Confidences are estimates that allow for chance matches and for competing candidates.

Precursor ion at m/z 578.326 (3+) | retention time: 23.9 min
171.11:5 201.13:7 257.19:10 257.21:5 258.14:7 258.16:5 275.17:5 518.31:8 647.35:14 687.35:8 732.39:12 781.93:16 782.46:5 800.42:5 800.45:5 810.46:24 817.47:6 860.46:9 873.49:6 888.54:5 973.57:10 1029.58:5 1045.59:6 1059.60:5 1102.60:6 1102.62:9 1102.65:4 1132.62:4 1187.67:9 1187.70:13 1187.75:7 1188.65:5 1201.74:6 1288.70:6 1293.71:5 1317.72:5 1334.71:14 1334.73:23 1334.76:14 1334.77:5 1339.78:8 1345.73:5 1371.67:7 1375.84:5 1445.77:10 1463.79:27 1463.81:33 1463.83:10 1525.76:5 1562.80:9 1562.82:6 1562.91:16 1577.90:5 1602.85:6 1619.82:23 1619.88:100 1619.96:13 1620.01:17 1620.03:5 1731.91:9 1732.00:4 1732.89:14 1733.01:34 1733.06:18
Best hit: IGVEFGTRIIEVSGQK
ID confidence: 0.99
Other candidates: -
Modified residues: none
Molecular formula: C77H129N21O24
Calculated mass: 1731.9519 Da
Intensity explained: 43%
Bond coverage: 11 of 15
Organism: Homo sapiens
Neutral mass: 1731.956 Da
Order not shown by the fragments: G6-T7, V12-G14, Q15-K16
Marked peaks:
171.11 5 b2
201.13 7 unassigned
257.19 10 unassigned
257.21 5 unassigned
258.14 7 y2-NH3
258.16 5 unassigned
275.17 5 y2
518.31 8 y5
647.35 14 y6
687.35 8 unassigned
732.39 12 y13^2
781.93 16 y14^2
782.46 5 unassigned
800.42 5 unassigned
800.45 5 unassigned
810.46 24 y15^2
817.47 6 unassigned
860.46 9 b8
873.49 6 y8
888.54 5 unassigned
973.57 10 b9
1029.58 5 y9
1045.59 6 unassigned
1059.60 5 unassigned
1102.60 6 unassigned
1102.62 9 unassigned
1102.65 4 unassigned
1132.62 4 unassigned
1187.67 9 y11
1187.70 13 unassigned
1187.75 7 unassigned
1188.65 5 y11 13C
1201.74 6 unassigned
1288.70 6 unassigned
1293.71 5 unassigned
1317.72 5 y12-NH3
1334.71 14 unassigned
1334.73 23 y12
1334.76 14 unassigned
1334.77 5 unassigned
1339.78 8 unassigned
1345.73 5 unassigned
1371.67 7 unassigned
1375.84 5 unassigned
1445.77 10 y13-H2O
1463.79 27 y13
1463.81 33 unassigned
1463.83 10 unassigned
1525.76 5 unassigned
1562.80 9 unassigned
1562.82 6 y14
1562.91 16 unassigned
1577.90 5 unassigned
1602.85 6 y15-NH3
1619.82 23 unassigned
1619.88 100 y15
1619.96 13 unassigned
1620.01 17 unassigned
1620.03 5 unassigned
1731.91 9 unassigned
1732.00 4 unassigned
1732.89 14 unassigned
1733.01 34 unassigned
1733.06 18 unassigned

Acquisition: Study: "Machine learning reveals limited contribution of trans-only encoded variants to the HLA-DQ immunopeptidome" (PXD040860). The sample comes from Homo sapiens. Sample details: run type: fraction series; strain: IHW09075; material: HLA-homozygous B lymphoblastoid cells; medium: RPMI with 15% fetal bovine serum and sodium pyruvate; extract: HLA-DQ-bound peptides (SPVL3 antibody affinity eluate); fraction: RP-HPLC fraction 22. Note that the peptides were measured with no protease digestion. Instrument for these spectra: TripleTOF 5600.